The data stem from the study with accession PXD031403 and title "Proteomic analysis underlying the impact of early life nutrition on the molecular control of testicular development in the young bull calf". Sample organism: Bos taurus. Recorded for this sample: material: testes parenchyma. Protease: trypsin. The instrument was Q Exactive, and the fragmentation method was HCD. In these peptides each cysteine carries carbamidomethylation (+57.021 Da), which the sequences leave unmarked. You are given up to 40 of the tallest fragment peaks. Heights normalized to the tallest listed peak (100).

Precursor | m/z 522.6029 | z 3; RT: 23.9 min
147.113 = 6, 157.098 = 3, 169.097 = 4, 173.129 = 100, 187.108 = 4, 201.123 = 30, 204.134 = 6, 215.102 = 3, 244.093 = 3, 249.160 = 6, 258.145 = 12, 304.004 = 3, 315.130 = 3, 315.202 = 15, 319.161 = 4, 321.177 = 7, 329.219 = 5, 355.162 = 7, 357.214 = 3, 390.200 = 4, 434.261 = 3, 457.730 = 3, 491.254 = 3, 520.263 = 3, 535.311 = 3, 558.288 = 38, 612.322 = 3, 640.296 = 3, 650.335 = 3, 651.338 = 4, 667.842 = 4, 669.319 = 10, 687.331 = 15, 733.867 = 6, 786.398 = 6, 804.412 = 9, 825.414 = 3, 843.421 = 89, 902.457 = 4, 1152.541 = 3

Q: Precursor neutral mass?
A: Result 1564.787 Da; calc: (m/z − 1.00728) × 3.

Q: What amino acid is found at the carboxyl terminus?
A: It is lysine (K).

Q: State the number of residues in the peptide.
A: Length: 15 residues.

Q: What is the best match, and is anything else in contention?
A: VDQALHTQTAADPAK
Assignment confidence: 99%
Close rivals: none close

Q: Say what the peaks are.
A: 147.11: y1, 315.20: y3, 902.46: y9, 520.26: y10²⁺, 612.32: y12²⁺, 733.87: y14²⁺, 215.10: b2, 201.12: y2-NH3, 667.84: y13-NH3²⁺, 187.11: a2

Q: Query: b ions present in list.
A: b2.